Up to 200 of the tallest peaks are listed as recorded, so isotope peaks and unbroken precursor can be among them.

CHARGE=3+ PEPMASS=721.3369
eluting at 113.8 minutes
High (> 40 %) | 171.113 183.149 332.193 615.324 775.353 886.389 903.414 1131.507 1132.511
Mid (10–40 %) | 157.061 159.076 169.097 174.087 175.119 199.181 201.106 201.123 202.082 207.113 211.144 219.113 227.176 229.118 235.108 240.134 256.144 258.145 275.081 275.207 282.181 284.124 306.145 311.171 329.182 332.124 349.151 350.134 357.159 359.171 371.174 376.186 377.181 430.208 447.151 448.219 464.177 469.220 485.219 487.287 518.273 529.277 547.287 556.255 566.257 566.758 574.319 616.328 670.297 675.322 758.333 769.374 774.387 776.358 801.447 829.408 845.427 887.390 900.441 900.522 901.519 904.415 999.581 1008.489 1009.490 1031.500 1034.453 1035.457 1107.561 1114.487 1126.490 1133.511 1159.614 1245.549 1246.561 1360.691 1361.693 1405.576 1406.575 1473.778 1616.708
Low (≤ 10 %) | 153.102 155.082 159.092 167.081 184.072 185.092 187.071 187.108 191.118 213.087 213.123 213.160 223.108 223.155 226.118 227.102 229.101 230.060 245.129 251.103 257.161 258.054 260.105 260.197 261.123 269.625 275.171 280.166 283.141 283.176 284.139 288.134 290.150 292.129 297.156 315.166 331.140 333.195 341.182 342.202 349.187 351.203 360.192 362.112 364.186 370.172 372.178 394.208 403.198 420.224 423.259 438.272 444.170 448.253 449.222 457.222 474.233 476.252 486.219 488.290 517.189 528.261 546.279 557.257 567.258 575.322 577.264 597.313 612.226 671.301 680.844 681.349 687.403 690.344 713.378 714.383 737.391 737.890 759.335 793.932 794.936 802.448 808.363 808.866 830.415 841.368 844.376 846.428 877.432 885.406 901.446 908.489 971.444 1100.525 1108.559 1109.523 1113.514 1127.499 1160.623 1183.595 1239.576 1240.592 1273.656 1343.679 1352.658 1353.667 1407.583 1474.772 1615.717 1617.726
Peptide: AVSAFAPIC[+57.0215]NPMQC[+57.0215]PWGQK
Est. probability: 0.99
Modified residues: carbamidomethylation on C9 and carbamidomethylation on C14
Molecular formula: C95H144N26O26S3
Matched intensity: 45%
Source protein: S-formylglutathione hydrolase (esd, A0A8P4K8E5)
Position in protein: 180-198
Protein's organism: Dicentrarchus labrax
Fragment ions: [(153.102, "b2-H2O"), (159.092, "Imm-W"), (171.113, "b2"), (240.134, "b3-H2O"), (257.161, "y2-H2O"), (258.145, "b3"), (275.171, "y2"), (282.181, "internal API"), (288.134, "internal SAF-H2O"), (290.150, "internal AFA"), (306.145, "internal SAF"), (311.171, "b4-H2O"), (315.166, "y3-NH3"), (329.182, "b4"), (332.193, "y3"), (333.195, "y3 M+1"), (357.159, "internal PMQ"), (371.174, "internal PIC[+57.0215]"), (372.178, "internal PIC[+57.0215] M+1"), (377.181, "internal SAFA"), (444.170, "internal C[+57.0215]PW"), (448.253, "a5"), (469.220, "internal PWGQ"), (476.252, "b5"), (485.219, "internal PIC[+57.0215]N"), (486.219, "internal PIC[+57.0215]N M+1"), (517.189, "internal PMQC[+57.0215]"), (518.273, "y4"), (529.277, "b6-H2O"), (547.287, "b6"), (566.257, "y9^2"), (566.758, "y9^2 M+1"), (567.258, "y9^2 M+2"), (615.324, "y5"), (616.328, "y5 M+1"), (758.333, "y6-NH3"), (759.335, "y6-NH3 M+1"), (775.353, "y6"), (776.358, "y6 M+1"), (808.363, "y13^2"), (808.866, "y13^2 M+1"), (886.389, "y7-NH3"), (887.390, "y7-NH3 M+1"), (903.414, "y7"), (904.415, "y7 M+1"), (1031.500, "b10"), (1034.453, "y8"), (1035.457, "y8 M+1"), (1114.487, "y9-NH3"), (1131.507, "y9"), (1132.511, "y9 M+1"), (1133.511, "y9 M+2"), (1245.549, "y10"), (1246.561, "y10 M+1"), (1405.576, "y11"), (1406.575, "y11 M+1"), (1407.583, "y11 M+2"), (1615.717, "y13"), (1616.708, "y13 M+1")]

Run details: The sample originates from Dicentrarchus labrax. Recorded for this sample: material: liver; time: 85 days of feeding. Peptides were generated by digestion with trypsin. For these measurements the instrument was Q Exactive.